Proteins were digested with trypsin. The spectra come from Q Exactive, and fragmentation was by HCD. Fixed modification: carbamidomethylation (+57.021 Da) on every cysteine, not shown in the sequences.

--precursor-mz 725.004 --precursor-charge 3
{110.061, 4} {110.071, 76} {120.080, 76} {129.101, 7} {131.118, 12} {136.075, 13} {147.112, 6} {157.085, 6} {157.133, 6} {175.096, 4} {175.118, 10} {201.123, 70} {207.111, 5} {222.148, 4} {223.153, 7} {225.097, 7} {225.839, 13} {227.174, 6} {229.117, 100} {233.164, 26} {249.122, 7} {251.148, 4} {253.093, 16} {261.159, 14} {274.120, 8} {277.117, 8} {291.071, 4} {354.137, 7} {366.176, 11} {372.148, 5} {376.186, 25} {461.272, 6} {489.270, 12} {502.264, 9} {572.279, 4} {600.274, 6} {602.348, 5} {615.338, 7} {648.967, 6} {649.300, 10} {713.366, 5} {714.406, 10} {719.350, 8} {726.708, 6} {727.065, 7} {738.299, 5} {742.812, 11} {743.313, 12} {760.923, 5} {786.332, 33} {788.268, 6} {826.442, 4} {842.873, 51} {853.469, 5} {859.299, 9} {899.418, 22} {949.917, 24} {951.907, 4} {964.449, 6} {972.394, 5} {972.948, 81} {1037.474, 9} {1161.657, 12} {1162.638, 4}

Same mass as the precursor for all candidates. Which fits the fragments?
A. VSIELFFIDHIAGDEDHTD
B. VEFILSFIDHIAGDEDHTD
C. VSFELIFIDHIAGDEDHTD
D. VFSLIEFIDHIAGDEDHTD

Answer: B

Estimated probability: 99%
Ions assigned: imm(H) (110.071), imm(F) (120.080), a2 (201.123), int HI-CO (223.153), int DH-CO (225.097), int IL (227.174), b2 (229.117), int FI-CO (233.164), int EF-CO (249.122), int HI (251.148), int DH (253.093), int FI (261.159), int EF (277.117), y3-H2O (354.137), int IDH (366.176), y3 (372.148), b3 (376.186), a4 (461.272), b4 (489.270), b5 (602.348), y17+++ (648.967), y17+++ isotope (649.300), y13++ (742.812), y13++ isotope (743.313), y14++ (786.332), y7 (788.268), y15++ (842.873), y8 (859.299), y16++ (899.418), y9 (972.394), y17++ (972.948), y18++ (1037.474)